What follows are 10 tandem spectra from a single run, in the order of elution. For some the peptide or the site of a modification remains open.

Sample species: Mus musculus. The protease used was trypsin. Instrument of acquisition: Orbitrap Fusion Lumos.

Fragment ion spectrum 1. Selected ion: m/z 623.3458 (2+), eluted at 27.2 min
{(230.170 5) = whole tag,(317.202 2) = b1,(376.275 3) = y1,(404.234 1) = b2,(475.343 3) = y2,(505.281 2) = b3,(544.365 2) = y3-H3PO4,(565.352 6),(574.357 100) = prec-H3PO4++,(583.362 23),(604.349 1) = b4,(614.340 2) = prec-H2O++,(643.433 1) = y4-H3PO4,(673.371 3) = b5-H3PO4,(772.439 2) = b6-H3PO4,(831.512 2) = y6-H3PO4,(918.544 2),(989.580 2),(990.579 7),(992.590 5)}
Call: (tmt)-SSTVS(ph)VK(tmt)
Estimated confidence: very strong
Lower-ranked matches: -
Modified residues: a TMT 6/10/11-plex tag on the N-terminus, phosphorylation on S5 and a TMT 6/10/11-plex tag on K7; Elemental formula: C45[13C]8H95N10[15N]2O19P; Theoretical neutral mass: 1244.6783 Da; Bond coverage: 6 of 6

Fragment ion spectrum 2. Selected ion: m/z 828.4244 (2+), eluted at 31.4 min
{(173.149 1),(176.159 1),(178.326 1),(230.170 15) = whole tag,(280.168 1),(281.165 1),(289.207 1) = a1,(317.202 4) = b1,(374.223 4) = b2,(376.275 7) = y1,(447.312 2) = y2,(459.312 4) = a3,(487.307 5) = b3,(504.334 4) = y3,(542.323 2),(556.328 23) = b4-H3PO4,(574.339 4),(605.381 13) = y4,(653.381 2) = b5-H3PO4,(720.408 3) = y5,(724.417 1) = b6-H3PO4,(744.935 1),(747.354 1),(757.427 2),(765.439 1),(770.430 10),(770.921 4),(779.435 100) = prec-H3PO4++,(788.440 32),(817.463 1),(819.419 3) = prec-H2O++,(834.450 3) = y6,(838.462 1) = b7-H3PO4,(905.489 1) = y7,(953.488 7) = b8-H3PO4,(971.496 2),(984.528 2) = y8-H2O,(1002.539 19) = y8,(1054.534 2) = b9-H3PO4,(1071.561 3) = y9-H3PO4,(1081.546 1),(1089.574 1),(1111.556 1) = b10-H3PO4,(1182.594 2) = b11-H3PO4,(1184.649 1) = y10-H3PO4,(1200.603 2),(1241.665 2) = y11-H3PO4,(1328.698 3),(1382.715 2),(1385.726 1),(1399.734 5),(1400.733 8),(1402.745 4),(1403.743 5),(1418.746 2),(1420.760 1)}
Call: (tmt)-SGLS(ph)PANDTGAK(tmt)
Estimated confidence: very strong
Lower-ranked matches: -
Modified residues: a TMT 6/10/11-plex tag on the N-terminus, phosphorylation on S4 and a TMT 6/10/11-plex tag on K12; Elemental formula: C61[13C]8H117N16[15N]2O26P; Theoretical neutral mass: 1654.8333 Da; Bond coverage: 11 of 11; From protein: Glycylpeptide N-tetradecanoyltransferase 1 (Nmt1, O70310)

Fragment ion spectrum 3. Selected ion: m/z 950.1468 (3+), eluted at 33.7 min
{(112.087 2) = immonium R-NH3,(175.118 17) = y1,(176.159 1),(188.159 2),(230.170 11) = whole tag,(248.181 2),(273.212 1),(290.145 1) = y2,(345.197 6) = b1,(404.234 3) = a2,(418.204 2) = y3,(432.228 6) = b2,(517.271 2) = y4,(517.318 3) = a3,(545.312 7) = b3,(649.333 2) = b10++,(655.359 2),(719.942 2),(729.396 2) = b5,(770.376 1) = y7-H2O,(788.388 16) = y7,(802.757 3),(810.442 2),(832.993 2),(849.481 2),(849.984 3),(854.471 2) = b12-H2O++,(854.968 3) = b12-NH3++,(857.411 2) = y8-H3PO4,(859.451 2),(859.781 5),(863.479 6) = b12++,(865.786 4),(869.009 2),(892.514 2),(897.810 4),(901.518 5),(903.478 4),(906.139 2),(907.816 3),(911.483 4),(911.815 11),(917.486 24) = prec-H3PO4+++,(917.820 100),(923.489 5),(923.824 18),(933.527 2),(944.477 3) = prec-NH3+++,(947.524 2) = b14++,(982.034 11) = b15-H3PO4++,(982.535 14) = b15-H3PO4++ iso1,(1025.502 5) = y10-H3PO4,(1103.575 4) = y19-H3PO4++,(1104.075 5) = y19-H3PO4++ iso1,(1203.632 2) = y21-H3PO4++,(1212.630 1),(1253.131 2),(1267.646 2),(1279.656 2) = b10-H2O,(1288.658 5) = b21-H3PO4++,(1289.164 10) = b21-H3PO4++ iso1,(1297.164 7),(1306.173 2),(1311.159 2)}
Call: (tmt)-DSLPSGPREEAK(tmt)PAS(ph)PSSVQDR
Estimated confidence: very strong
Lower-ranked matches: -
Modified residues: a TMT 6/10/11-plex tag on the N-terminus, a TMT 6/10/11-plex tag on K12 and phosphorylation on S15; Elemental formula: C111[13C]8H197N32[15N]2O44P; Theoretical neutral mass: 2847.4170 Da; Bond coverage: 12 of 21; From protein: Transport and Golgi organization protein 1 homolog (Mia3, Q8BI84)

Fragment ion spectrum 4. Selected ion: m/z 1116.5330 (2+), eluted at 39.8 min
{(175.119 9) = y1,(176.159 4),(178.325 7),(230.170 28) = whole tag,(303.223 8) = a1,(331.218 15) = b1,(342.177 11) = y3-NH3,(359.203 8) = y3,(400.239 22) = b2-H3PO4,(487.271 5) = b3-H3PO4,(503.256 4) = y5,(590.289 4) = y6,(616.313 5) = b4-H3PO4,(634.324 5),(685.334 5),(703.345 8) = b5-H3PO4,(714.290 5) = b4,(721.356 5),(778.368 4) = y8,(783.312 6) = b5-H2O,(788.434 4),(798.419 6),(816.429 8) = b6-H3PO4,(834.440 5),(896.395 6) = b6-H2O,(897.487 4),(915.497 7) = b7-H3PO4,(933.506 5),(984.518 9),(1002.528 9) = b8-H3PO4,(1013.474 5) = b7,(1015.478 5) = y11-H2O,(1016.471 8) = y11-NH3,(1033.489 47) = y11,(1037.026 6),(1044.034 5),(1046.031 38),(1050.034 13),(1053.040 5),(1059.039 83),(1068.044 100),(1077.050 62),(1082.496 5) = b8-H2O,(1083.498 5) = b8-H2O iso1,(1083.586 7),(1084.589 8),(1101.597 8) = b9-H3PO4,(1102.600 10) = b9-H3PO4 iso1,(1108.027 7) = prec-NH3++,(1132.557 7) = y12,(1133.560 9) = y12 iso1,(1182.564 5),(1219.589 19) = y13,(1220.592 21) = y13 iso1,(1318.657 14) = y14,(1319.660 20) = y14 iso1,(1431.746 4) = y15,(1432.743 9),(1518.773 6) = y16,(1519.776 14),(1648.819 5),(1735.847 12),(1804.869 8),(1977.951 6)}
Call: (tmt)-TS(ph)SESIVSVPASSTSGSPSR
Estimated confidence: moderate
Lower-ranked matches: (tmt)-TSS(ph)ESIVSVPASSTSGSPSR [very weak]
The fragments leave the site open.
From protein: Actin-binding LIM protein 2 (Ablim2, Q8BL65)

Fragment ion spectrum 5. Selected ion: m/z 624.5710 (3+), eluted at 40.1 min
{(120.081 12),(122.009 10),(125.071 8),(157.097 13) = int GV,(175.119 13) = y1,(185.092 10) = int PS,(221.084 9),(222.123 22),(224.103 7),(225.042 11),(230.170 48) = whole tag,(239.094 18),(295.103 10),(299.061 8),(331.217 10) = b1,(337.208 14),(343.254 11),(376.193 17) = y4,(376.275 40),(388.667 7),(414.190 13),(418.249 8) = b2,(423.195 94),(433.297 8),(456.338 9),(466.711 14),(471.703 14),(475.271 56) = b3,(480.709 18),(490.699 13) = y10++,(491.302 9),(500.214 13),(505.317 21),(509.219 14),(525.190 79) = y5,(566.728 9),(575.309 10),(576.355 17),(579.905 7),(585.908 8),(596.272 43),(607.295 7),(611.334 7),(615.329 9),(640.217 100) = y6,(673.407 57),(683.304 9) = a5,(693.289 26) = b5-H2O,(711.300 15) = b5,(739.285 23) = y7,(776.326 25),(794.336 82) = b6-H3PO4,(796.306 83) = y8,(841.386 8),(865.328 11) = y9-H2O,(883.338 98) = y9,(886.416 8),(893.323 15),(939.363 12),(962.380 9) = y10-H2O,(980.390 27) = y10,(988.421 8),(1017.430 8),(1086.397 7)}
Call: (tmt)-TSGC(mmts)ST(ph)PSGVDC(mmts)GSGR
Estimated confidence: strong
Lower-ranked matches: -
Modified residues: a TMT 6/10/11-plex tag on the N-terminus, methylthio (MMTS) blocking on C4, phosphorylation on T6 and methylthio (MMTS) blocking on C12; Elemental formula: C64[13C]4H116N20[15N]O30PS4; Theoretical neutral mass: 1870.6922 Da; Bond coverage: 12 of 15; From protein: PDZ and LIM domain protein 3 (Pdlim3, A0A1B0GSX6)

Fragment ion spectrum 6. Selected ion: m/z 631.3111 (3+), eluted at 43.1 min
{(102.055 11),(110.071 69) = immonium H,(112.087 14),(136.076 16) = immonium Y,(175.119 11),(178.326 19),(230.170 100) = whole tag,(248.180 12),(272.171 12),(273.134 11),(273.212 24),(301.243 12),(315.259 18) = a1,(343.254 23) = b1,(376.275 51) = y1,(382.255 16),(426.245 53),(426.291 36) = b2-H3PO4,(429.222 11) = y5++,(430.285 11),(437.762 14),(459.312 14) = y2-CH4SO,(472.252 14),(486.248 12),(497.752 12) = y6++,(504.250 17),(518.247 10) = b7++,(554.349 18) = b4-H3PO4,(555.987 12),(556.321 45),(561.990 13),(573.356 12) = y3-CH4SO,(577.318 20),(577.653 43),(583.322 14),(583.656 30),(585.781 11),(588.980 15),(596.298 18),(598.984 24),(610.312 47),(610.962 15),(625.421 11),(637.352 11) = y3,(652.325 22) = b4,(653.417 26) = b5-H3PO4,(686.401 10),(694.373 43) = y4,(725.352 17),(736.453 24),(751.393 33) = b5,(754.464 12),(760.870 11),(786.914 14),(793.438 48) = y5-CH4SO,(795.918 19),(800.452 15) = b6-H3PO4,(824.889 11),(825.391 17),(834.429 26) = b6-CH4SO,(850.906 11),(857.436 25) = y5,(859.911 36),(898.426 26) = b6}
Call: (tmt)-LT(ph)GAVM(ox)HYGNM(ox)K(tmt)
Estimated confidence: very strong
Lower-ranked matches: -
Modified residues: a TMT 6/10/11-plex tag on the N-terminus, phosphorylation on T2, oxidation on M6, oxidation on M11 and a TMT 6/10/11-plex tag on K12; Elemental formula: C73[13C]8H133N18[15N]2O25PS2; Theoretical neutral mass: 1890.9139 Da; Bond coverage: 8 of 11

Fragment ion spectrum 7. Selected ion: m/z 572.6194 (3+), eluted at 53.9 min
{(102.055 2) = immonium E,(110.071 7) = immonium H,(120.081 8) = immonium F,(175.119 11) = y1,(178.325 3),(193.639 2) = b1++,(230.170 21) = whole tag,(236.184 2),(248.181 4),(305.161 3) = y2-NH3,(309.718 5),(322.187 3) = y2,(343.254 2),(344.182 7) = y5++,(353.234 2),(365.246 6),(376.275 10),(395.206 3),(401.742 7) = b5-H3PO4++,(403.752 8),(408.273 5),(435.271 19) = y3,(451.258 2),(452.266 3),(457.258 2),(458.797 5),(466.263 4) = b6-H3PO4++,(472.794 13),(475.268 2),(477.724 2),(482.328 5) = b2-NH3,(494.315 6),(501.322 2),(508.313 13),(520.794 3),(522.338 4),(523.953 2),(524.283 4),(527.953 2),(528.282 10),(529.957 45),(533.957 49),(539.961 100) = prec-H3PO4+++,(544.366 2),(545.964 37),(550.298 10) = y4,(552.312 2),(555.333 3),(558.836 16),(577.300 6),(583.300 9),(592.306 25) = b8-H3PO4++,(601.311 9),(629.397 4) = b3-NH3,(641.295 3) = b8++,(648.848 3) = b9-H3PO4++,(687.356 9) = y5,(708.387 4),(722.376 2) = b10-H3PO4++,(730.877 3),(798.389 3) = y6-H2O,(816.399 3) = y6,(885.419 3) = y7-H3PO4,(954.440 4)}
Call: (tmt)-RIFSS(ph)EHDIFR
Estimated confidence: moderate
Lower-ranked matches: (tmt)-RIFS(ph)SEHDIFR [very weak]
The fragments leave the site open.
From protein: Long-chain specific acyl-CoA dehydrogenase, mitochondrial (Acadl, P51174)

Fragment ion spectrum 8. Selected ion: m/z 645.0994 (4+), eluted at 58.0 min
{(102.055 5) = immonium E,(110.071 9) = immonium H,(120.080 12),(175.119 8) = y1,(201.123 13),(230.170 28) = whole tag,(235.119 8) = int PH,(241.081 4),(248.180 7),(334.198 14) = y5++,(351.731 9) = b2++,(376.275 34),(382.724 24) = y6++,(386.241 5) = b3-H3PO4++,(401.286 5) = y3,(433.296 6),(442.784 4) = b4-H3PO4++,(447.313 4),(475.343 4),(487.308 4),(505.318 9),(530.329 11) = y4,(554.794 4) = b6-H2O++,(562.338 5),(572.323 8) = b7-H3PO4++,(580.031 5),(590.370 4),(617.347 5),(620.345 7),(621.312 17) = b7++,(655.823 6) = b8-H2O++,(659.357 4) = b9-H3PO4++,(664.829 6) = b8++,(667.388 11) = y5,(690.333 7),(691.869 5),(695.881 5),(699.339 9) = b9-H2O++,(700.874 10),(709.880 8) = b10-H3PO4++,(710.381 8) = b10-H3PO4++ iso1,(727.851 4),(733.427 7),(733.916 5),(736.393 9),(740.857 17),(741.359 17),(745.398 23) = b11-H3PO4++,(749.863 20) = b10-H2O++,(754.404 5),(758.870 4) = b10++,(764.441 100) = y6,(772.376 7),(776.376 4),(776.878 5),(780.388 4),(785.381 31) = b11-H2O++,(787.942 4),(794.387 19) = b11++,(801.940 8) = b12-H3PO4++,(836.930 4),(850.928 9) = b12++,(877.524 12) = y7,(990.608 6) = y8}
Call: (tmt)-K(tmt)DS(ph)LGSDSSTAIIPHELIR
Estimated confidence: very strong
Lower-ranked matches: -
Modified residues: a TMT 6/10/11-plex tag on the N-terminus, a TMT 6/10/11-plex tag on K1 and phosphorylation on S3; Elemental formula: C103[13C]8H188N27[15N]2O38P; Theoretical neutral mass: 2576.3617 Da; Bond coverage: 11 of 18; From protein: Suppressor of fused homolog (Sufu, Q9Z0P7)

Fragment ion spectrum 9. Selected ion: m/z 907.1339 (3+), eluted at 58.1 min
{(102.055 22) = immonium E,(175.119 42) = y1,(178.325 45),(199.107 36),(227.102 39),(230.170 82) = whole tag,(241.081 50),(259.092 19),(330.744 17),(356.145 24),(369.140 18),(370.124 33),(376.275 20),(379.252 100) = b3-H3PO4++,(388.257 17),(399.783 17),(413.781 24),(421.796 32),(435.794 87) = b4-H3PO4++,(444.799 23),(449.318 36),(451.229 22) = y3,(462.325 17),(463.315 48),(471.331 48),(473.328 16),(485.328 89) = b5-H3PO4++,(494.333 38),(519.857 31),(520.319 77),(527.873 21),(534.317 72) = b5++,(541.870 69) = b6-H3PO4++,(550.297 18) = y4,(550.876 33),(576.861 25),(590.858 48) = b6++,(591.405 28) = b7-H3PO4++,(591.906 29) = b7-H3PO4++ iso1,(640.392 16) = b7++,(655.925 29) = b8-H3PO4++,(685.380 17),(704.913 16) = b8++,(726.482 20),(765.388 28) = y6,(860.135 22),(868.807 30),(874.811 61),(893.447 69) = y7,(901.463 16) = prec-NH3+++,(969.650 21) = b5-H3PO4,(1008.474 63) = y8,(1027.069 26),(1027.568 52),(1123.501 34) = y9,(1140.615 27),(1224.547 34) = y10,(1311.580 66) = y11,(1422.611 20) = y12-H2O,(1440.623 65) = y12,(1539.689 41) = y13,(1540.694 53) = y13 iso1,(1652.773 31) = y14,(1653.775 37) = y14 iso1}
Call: (tmt)-K(tmt)TS(ph)LVIVESTDDQSQVFER
Estimated confidence: strong
Lower-ranked matches: (tmt)-K(tmt)T(ph)SLVIVESTDDQSQVFER [very weak]
The fragments leave the site open.
Modified residues: a TMT 6/10/11-plex tag on the N-terminus, a TMT 6/10/11-plex tag on K1 and phosphorylation on S3; Elemental formula: C109[13C]8H194N27[15N]2O42P; Theoretical neutral mass: 2718.3883 Da; Bond coverage: 12 of 18; From protein: Ankyrin-2 (Ank2, Q8C8R3)

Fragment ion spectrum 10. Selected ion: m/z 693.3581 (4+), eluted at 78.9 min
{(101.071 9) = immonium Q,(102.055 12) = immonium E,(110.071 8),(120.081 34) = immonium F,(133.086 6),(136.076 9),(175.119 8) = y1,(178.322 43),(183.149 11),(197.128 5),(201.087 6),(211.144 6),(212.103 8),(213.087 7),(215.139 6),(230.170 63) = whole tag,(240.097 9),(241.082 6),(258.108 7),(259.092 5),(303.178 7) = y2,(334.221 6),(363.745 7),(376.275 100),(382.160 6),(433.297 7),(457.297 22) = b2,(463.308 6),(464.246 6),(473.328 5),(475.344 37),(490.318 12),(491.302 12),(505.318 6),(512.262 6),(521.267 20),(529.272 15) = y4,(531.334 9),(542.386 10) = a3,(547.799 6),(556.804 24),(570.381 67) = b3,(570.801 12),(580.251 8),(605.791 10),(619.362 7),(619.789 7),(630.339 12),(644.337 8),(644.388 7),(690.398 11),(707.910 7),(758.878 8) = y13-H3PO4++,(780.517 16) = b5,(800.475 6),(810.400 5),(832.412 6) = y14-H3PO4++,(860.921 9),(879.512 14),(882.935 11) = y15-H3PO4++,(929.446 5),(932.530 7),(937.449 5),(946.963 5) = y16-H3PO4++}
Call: (tmt)-INLPIQTFSALNFRETS(ph)PEQR
Estimated confidence: moderate
Lower-ranked matches: (tmt)-INLPIQTFS(ph)ALNFRETSPEQR [very weak]; (tmt)-INLPIQTFSALNFRET(ph)SPEQR [very weak]
The fragments leave the site open.
From protein: Desmin (Des, P31001)